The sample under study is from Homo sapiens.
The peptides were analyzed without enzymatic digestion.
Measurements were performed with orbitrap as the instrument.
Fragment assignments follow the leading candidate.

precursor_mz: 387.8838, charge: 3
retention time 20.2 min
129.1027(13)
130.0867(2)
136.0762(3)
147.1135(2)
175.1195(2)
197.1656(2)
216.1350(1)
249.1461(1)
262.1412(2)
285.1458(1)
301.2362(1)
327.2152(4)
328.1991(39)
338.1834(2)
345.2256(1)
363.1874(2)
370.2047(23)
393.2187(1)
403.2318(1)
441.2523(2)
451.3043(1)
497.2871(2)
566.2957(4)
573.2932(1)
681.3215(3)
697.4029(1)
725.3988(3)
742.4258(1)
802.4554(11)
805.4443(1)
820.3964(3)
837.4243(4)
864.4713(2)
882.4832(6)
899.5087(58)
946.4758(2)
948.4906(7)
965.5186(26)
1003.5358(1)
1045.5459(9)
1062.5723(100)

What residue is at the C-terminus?
Tyrosine [Y].

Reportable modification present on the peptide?
No reportable modification.

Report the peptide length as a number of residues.
Its length is 9 residues.

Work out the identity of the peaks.
136.08 [imm(Y)], 338.18 [y2], 497.29 [int. PKRD], 566.30 [y4], 681.32 [y5], 725.40 [int. PKRDVE], 820.40 [y6-NH3], 837.42 [y6], 948.49 [y7-NH3], 965.52 [y7], 1045.55 [y8-NH3], 1062.57 [y8]

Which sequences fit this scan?
1. VPKRDVERY - 99%

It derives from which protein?
DNA-directed RNA polymerase III subunit RPC7-like (POLR3GL, Q9BT43), residues 82 to 90.

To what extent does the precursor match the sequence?
Taking 387.8840 as the calculated m/z, the error equals -0.5 ppm.

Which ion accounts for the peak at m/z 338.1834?
m/z 338.1834 is identified as y2, representing the last 2 residues (RY), charge 1+.